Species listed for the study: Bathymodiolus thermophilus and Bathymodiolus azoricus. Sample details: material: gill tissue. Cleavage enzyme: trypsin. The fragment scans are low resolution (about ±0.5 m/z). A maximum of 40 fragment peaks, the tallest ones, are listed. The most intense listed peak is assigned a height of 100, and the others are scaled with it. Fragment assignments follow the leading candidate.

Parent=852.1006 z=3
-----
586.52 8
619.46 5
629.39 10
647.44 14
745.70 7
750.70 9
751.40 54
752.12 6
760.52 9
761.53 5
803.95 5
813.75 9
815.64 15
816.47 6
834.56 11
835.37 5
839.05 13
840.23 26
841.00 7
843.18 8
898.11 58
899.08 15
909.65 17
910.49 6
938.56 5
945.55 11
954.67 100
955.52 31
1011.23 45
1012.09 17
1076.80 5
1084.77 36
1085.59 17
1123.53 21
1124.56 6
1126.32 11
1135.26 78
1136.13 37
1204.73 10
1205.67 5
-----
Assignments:
ion	m/z
y18^2+	954.67
y21^2+	1135.26
y17^2+	898.11
y19^2+	1011.23
y20^2+	1084.77
b5	647.44
b22^2+	1204.73
b5-H2O	629.39
b6	760.52
a5	619.46
b6 M+1	761.53
y9	938.56
Candidate: VWTFIITPEANKDTGTNM[Oxidation]TASLK
Assignment confidence: 0.90
Close rivals: none
PTMs: oxidation on M18 | Matched intensity: 49% | Cleavages seen: 7 of 22